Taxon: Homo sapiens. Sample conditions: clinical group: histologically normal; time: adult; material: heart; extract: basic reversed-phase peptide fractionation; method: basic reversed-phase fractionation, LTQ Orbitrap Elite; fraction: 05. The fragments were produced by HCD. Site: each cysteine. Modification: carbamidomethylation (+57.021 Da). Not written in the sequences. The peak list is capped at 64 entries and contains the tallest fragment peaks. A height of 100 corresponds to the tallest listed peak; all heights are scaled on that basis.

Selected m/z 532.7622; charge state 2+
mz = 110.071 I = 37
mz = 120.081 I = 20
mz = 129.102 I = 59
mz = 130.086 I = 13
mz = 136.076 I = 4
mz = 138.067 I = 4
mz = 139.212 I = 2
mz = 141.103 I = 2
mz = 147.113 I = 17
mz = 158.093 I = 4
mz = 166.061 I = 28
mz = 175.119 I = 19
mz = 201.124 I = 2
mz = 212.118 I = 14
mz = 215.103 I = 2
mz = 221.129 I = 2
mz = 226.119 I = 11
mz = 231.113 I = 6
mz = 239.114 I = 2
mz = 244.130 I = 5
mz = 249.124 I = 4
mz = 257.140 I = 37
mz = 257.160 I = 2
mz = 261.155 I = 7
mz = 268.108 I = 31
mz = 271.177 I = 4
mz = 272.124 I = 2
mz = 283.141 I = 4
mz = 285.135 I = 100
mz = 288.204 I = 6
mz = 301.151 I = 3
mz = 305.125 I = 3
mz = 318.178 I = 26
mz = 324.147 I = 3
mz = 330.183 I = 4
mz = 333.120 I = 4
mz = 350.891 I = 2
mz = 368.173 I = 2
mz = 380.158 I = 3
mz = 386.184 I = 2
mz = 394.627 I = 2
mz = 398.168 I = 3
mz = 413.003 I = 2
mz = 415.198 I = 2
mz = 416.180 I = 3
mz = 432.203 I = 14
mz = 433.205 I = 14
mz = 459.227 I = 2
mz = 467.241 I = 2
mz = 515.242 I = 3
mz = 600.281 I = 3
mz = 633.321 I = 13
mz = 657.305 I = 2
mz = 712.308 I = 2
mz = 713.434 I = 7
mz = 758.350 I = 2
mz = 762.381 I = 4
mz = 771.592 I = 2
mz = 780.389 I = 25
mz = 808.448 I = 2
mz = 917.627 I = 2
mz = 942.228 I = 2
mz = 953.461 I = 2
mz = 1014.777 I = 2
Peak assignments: {"y1 +K": 147.113, "y2 +N": 261.155, "y3 +G": 318.178, "y4 +D": 433.205, "y6 +TV": 633.321, "y7 +F": 780.389, "y8++ +H": 459.227, "b2 +FH": 285.135, "b3 +F": 432.203, "y1-H2O": 129.102, "y1-NH3": 130.086, "y2-NH3": 244.130, "y3-NH3": 301.151, "y4-H2O": 415.198, "y4-NH3": 416.180, "y7-H2O": 762.381, "b4-H2O": 515.242, "a2": 257.140, "int. TV": 201.124, "int. VD": 215.103, "int. FT-CO": 221.129, "int. FT-H2O": 231.113, "int. FT": 249.124, "int. VDG": 272.124, "int. HFT-H2O": 368.173, "int. HFT": 386.184, "imm. H": 110.071, "imm. F": 120.081}
Putative peptide: FHFTVDGNK
Confidence: 99%
Formula: C49H69N13O14
Monoisotopic mass: 1063.5087 Da
Mass error: +1.1 ppm
Share of listed intensity explained: 69%